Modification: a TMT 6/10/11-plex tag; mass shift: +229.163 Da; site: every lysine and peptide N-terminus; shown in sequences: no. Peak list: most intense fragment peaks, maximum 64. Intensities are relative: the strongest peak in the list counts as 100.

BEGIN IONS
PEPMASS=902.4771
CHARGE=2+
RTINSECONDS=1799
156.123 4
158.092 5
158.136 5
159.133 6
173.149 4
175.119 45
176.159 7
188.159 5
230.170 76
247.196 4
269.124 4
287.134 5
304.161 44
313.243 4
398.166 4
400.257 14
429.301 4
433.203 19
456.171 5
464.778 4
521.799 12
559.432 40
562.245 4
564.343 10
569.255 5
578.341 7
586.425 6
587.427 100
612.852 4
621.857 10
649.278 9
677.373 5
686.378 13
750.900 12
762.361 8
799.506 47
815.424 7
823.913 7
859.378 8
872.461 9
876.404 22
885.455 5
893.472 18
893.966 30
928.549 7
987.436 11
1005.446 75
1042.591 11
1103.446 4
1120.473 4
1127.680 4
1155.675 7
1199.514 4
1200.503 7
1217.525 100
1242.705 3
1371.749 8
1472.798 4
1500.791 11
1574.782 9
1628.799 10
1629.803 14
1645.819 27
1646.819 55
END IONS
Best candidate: KPDENLSEEER (confidence 99%)
Elemental formula: C70[13C]8H128N18[15N]2O28 | Theoretical neutral mass: 1802.9416 Da | Explained intensity: 79% | Protein: Hsp90 co-chaperone Cdc37 (Cdc37, Q24276) | Position in protein: 130-140 | Taxon: Drosophila melanogaster | Order taken from the database: none
Peaks accounted for: 1217.53 [y10], 587.43 [b1], 230.17 [whole tag], 1005.45 [y8], 799.51 [b3], 175.12 [y1], 304.16 [y2], 559.43 [a1], 893.97 [prec-NH3^2+], 876.40 [y7], 433.20 [y3], 893.47 [prec-H2O^2+], 686.38 [b8^2+], 750.90 [b9^2+], 521.80 [b5^2+], 987.44 [y8-H2O], 1042.59 [b5], 1500.79 [b9], 621.86 [b7^2+], 649.28 [y5], 762.36 [y6], 859.38 [y7-NH3], 1371.75 [b8], 578.34 [b6^2+], 815.42 [b10^2+], 928.55 [b4], 1155.68 [b6], 1200.50 [y10-NH3], 158.09 [y1-NH3], 677.37 [b8-H2O^2+], 569.26 [internal PDENL], 456.17 [internal PDEN], 287.13 [y2-NH3], 1199.51 [y10-H2O], 1103.45 [y9-NH3], 562.25 [y4], 1127.68 [a6], 612.85 [b7-H2O^2+], 1120.47 [y9], 1472.80 [a9], 1242.71 [b7]

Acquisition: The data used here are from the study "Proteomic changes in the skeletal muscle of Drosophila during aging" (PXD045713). The sample analysed here came from Drosophila melanogaster. Conditions of this sample: run type: fraction series; strain: w1118; material: thorax (skeletal muscle), male; mixed conditions: age 1 week and 8 weeks; fraction: 1. Digested with trypsin. The instrument in this experiment was Orbitrap Fusion; ions were fragmented by HCD.